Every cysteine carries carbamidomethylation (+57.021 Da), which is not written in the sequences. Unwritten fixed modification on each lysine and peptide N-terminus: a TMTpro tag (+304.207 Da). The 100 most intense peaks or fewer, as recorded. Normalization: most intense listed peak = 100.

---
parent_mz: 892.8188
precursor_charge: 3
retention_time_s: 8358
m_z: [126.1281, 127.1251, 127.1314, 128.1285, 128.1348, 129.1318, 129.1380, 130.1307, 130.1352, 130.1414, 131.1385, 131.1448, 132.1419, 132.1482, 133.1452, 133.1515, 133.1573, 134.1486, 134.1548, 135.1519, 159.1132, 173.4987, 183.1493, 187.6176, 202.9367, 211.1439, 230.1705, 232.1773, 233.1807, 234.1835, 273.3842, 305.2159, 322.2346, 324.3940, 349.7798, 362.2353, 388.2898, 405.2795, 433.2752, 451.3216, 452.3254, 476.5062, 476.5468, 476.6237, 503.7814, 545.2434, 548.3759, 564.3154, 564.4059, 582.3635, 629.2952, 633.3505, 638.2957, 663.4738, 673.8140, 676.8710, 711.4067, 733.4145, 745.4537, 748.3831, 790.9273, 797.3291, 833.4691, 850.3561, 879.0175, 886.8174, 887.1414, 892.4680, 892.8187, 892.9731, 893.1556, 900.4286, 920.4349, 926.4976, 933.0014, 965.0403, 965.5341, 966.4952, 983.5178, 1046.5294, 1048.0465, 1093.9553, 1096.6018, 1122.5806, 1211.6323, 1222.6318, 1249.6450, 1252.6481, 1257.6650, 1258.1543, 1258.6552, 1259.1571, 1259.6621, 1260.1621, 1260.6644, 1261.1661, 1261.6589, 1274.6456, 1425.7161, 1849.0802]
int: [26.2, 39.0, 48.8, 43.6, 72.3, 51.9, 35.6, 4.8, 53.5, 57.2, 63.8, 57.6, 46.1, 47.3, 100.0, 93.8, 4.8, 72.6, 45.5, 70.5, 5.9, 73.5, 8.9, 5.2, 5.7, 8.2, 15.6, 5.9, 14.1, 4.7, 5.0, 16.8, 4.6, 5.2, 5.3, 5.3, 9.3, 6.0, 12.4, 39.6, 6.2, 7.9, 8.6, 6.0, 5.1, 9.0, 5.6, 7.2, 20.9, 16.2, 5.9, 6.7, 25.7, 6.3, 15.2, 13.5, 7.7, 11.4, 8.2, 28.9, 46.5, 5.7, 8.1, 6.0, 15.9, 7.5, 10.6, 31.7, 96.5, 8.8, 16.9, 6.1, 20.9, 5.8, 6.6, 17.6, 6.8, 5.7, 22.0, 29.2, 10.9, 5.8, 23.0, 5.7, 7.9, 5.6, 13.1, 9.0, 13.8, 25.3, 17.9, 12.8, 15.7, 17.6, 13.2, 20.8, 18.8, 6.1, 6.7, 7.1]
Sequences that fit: {"GAAEDGDKLDIGNTEMK": "99%"}
Mods: only the fixed ones | Mass error: +3.3 ppm | Bond coverage: 14 of 16 | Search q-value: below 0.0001 | From protein: B-cell receptor-associated protein 31 (Bcap31, Q61335) | Location: 160-176 | Protein's organism: Mus musculus | Measured neutral mass: 2675.435 Da | Order not shown by the fragments: A3-E4, G6-D7
Fragment annotation:
126.1281,reporter ion
127.1251,reporter ion
127.1314,reporter ion
128.1285,reporter ion
128.1348,reporter ion
129.1318,reporter ion
129.1380,reporter ion
130.1307,reporter ion
130.1352,reporter ion
130.1414,reporter ion
131.1385,reporter ion
131.1448,reporter ion
132.1419,reporter ion
132.1482,reporter ion
133.1452,reporter ion
133.1515,reporter ion
133.1573,reporter ion
134.1486,reporter ion
134.1548,reporter ion
135.1519,reporter ion
305.2159,cleaved tag
362.2353,b1+
405.2795,a2+
433.2752,b2+
451.3216,y1+
452.3254,y1+ iso1
582.3635,y2+
633.3505,b4+
676.8710,b8++
711.4067,y3+
733.4145,b9++
748.3831,b5+
790.9273,b10++
879.0175,y10++
886.8174,parent-H2O+++
892.8187,parent+++
893.1556,parent+++ iso1
920.4349,b7+
926.4976,y5+
933.0014,b13++
965.0403,y12++
965.5341,y12++ iso1
966.4952,y6-NH3+
983.5178,y6+
1048.0465,b15++
1096.6018,y7+
1211.6323,y8+

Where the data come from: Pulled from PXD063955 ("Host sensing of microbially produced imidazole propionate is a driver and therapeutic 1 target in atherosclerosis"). Organism: Mus musculus. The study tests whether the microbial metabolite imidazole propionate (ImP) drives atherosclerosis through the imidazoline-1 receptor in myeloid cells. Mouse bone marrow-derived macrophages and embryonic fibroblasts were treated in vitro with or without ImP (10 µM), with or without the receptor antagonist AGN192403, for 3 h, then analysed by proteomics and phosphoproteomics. Enzymatic digestion was performed using trypsin. Setup: Orbitrap Fusion, HCD.